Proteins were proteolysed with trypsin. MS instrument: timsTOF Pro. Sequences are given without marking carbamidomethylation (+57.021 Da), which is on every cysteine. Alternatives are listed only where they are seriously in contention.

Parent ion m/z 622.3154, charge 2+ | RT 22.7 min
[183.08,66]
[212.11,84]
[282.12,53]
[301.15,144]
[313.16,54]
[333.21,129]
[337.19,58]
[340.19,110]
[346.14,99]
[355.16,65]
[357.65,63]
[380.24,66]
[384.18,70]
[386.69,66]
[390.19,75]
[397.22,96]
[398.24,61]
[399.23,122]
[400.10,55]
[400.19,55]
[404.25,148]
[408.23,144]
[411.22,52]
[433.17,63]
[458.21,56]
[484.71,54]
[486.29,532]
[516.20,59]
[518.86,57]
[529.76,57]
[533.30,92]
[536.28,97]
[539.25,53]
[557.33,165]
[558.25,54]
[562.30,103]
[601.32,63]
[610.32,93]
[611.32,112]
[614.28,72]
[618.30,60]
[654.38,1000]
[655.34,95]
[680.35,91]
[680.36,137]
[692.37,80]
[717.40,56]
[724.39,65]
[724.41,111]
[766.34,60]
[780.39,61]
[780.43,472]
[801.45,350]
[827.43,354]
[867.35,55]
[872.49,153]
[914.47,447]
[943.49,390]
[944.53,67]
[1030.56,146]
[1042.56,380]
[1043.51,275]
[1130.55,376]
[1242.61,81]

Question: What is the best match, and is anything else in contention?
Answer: ISESFFEASVK
P(correct): 99%

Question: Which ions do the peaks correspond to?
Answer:
* 333.21 = y3
* 404.25 = y4
* 533.30 = y5
* 680.36 = y6
* 827.43 = y7
* 914.47 = y8
* 1043.51 = y9
* 1130.55 = y10

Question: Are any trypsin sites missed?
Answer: There are none.

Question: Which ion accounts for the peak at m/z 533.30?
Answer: m/z 533.30: y5, the last 5 residues (EASVK), charge 1+.

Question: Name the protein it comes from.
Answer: T-complex protein 1 subunit delta (PBANKA_1134100, A0A509ALA2), residues 122 to 132.

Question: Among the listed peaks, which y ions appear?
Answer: y3, y4, y5, y6, y7, y8, y9 and y10.